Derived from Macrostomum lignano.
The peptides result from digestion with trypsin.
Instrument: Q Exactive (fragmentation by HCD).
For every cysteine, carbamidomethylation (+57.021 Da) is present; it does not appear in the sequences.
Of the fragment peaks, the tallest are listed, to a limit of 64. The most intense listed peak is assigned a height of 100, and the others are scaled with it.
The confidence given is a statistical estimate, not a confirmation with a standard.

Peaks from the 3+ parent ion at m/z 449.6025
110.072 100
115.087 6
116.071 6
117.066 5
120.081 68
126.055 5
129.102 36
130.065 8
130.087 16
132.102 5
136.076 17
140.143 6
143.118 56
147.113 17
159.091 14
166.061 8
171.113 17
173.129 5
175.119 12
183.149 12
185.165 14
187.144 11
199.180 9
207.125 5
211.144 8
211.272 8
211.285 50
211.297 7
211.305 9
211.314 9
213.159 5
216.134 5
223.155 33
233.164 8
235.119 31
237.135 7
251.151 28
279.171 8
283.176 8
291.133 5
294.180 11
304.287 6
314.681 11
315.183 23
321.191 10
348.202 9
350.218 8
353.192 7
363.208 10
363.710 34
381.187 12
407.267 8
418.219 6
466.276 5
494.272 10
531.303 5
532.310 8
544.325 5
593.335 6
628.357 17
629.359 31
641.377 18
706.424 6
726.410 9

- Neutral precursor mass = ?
  Evaluating 3 × (m/z − 1.00728) gives 1345.786 Da.

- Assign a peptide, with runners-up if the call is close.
  GSVHIVLPHLFK (99%)

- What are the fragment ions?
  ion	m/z
imm H	110.072
a2	117.066
imm F	120.081
y1-H2O	129.102
y1-NH3	130.087
y1	147.113
a3	216.134
y2	294.180
y5 2+	321.191
internal LPH	348.202
internal VHI	350.218
a4	353.192
b4	381.187
y3	407.267
a5	466.276
b5	494.272
y4	544.325
b6	593.335
y5	641.377
b7	706.424

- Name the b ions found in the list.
  b4, b5, b6 and b7.

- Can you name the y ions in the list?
  y1, y2, y3, y4 and y5.